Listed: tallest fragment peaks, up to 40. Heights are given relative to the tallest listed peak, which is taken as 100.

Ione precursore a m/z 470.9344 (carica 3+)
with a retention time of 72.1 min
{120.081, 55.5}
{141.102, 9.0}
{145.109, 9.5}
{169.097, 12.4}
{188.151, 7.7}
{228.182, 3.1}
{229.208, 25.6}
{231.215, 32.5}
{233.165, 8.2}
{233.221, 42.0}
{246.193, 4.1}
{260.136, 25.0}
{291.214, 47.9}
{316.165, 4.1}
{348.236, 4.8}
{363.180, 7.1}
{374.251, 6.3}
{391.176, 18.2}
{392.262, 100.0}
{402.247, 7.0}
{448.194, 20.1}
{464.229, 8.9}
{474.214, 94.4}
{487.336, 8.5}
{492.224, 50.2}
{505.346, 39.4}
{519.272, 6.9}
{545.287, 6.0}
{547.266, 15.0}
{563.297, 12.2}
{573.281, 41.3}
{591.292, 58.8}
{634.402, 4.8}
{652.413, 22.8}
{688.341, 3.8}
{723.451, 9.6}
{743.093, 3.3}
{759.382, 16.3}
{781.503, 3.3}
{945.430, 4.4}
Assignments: y2+ (392.262); b3-H2O+ (474.214); b4+ (591.292); imm(F) (120.081); b3+ (492.224); y1+ (291.214); b4-H2O+ (573.281); y3+ (505.346); b1+ (260.136); y4+ (652.413); b2+ (391.176); b6+ (759.382); int. PA (169.097); a4+ (563.297); y5+ (723.451); intact tag (145.109); int. PA-CO (141.102); a3+ (464.229); y3-H2O+ (487.336); a2+ (363.180); y6-NH3++ (402.247); y2-H2O+ (374.251); y4-H2O+ (634.402); int. PAF (316.165); b5+ (688.341)
Call: (itraq4)-DMTVPAFLTK(itraq4) (secure, 99%)
Mods: an iTRAQ 4-plex tag on the N-terminus and an iTRAQ 4-plex tag on K10
Monoisotopic mass: 1409.7832 Da
Mass error: -1.3 ppm
Intensity explained: 78%
Order not fixed by the main ion series: none

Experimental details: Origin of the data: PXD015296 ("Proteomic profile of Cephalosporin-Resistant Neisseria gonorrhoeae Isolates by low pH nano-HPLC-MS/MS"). Sample: Neisseria gonorrhoeae. Experimental condition: material: cells; medium: GC agar; time: 20 h growth; extract: whole-cell lysate, tryptic peptides; itraq channels: reference strain ATCC 49226 (114) and three cephalosporin-resistant clinical isolates (115, 116, 117). Proteolysis was carried out with trypsin. What were the spectra measured on? Q Exactive.